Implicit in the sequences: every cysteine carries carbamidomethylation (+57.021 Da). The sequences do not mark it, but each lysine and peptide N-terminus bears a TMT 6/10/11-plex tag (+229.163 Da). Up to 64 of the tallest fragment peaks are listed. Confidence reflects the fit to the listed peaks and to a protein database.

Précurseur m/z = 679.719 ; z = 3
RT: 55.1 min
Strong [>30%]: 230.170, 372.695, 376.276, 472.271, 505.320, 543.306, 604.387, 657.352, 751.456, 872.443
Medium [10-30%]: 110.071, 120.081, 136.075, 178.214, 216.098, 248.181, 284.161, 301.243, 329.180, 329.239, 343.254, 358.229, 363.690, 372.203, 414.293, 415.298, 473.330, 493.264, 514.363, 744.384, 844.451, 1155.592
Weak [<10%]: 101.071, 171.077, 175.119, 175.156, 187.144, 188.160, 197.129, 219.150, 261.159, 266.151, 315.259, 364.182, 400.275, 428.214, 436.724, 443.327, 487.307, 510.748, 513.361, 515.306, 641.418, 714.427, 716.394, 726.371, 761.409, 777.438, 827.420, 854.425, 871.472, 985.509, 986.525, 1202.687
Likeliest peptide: QNANSQLSTLFVEK
Posterior probability: 99%
PTMs: only the fixed ones | Calculated mass: 2036.1308 Da | Bonds covered: 10 of 13 | Protein match: Myosin-binding protein C, slow-type (Mybpc1, A0A571BEN1)
Marked peaks:
* 101.071 = imm Q
* 120.081 = imm F
* 216.098 = int SQ
* 230.170 = intact tag
* 261.159 = int LF
* 329.180 = int SQL
* 358.229 = b1
* 376.276 = y1
* 472.271 = b2
* 487.307 = y2-H2O
* 505.320 = y2
* 543.306 = b3
* 604.387 = y3
* 657.352 = b4
* 716.394 = a5
* 726.371 = b5-H2O
* 744.384 = b5
* 751.456 = y4
* 844.451 = a6
* 854.425 = b6-H2O
* 872.443 = b6
* 1155.592 = b9-H2O

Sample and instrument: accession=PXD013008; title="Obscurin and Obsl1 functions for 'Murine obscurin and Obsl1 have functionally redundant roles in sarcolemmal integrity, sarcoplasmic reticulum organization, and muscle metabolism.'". This one is from Mus musculus. Sample conditions: run type: fraction series; material: soleus muscle. Peptides were produced with trypsin as the protease. These are HCD spectra acquired on LTQ Orbitrap Elite.